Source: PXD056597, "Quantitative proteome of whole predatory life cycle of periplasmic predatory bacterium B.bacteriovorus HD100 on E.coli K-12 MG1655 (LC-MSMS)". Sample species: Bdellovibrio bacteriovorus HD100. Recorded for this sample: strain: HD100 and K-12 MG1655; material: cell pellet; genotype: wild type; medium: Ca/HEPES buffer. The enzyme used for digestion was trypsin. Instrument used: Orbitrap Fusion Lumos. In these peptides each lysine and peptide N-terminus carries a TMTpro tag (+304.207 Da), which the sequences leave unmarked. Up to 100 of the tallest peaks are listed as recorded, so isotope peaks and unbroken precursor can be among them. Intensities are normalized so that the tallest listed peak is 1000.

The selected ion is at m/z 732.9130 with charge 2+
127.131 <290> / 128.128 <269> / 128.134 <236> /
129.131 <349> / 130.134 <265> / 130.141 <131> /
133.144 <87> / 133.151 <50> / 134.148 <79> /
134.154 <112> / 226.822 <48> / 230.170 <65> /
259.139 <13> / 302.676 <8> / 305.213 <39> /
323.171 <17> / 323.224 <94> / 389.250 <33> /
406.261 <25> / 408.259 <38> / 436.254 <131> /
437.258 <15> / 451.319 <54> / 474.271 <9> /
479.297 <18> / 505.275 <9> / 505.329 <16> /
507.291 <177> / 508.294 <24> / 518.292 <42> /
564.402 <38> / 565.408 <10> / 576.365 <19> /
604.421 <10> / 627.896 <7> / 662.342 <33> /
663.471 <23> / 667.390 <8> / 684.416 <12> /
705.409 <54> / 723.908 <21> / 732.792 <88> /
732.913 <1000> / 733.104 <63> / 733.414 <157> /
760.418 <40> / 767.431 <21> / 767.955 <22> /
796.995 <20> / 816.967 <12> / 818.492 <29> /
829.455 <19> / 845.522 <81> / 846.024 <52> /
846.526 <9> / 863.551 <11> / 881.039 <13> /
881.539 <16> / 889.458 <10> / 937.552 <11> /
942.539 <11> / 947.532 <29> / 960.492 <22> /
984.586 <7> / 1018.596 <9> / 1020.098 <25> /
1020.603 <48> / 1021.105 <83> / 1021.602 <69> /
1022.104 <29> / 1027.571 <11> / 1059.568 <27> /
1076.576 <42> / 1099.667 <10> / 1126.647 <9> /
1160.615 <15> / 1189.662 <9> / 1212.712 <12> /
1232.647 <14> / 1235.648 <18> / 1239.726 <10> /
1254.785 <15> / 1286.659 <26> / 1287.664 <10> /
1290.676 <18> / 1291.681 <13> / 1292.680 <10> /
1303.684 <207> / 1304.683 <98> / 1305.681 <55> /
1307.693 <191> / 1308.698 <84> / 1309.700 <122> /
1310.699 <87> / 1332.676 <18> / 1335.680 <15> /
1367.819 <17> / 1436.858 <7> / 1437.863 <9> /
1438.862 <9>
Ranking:
- TVAEIEELTR, 0.99
Mods: only the fixed ones
Bond coverage: 8 of 9
Observed mass: 1463.811 Da
Assigned peaks: 389.250 [y3+], 518.292 [y4+], 760.418 [y6+], 889.458 [y7+], 960.492 [y8+], 1059.568 [y9+], 406.261 [b1+], 505.329 [b2+], 576.365 [b3+], 705.409 [b4+], 818.492 [b5+], 947.532 [b6+], 1076.576 [b7+], 1189.662 [b8+], 259.139 [y2-NH3+], 723.908 [precursor-H2O++], 732.913 [precursor++], 305.213 [intact tag], 127.131 [reporter], 128.128 [reporter], 128.134 [reporter], 129.131 [reporter], 130.134 [reporter], 130.141 [reporter], 133.144 [reporter], 133.151 [reporter], 134.148 [reporter], 134.154 [reporter], 733.414 [precursor++ iso1]